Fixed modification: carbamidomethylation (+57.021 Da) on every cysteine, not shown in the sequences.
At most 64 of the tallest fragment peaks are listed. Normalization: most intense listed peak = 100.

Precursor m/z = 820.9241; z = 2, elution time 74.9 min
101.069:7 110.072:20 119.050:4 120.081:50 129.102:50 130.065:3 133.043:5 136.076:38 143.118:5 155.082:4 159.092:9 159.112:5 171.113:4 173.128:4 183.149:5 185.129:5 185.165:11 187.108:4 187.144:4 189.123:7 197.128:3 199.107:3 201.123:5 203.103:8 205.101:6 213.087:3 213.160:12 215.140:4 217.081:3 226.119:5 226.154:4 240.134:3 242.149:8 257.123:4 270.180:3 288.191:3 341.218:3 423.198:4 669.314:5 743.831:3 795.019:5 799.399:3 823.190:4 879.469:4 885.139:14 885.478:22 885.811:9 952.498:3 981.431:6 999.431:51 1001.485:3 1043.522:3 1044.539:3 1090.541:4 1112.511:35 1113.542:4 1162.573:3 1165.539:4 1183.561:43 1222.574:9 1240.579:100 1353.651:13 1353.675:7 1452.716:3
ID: DPTQGGLSDGAIAGIVIG, probability 0.90
Elemental formula: C70H117N19O26 | Calculated mass: 1639.8417 Da | Precursor mass error: -4.9 ppm | Bonds covered: 8 of 17 | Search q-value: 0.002 | Protein: Cell adhesion molecule CEACAM1 (Ceacam1, P31809) | Taxon: Mus musculus | Order not shown by the fragments: D1-P2, T3-L7, S8-A11, I17-G18
Fragment ions:
- 189.123: y2
- 288.191: y3
- 213.087: b2
- 669.314: b7
- 999.431: b11
- 1112.511: b12
- 1183.561: b13
- 1240.579: b14
- 1353.675: b15
- 1452.716: b16
- 171.113: y2-H2O
- 270.180: y3-H2O
- 981.431: b11-H2O
- 1165.539: b13-H2O
- 1222.574: b14-H2O
- 242.149: GAI internal
- 341.218: AGIV internal
- 101.069: imm. Q

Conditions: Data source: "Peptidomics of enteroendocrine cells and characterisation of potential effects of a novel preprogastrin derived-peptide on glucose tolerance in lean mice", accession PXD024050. The biological material was derived from Mus musculus. Take into account that no protease digestion was applied to these peptides. MS instrument: Q Exactive.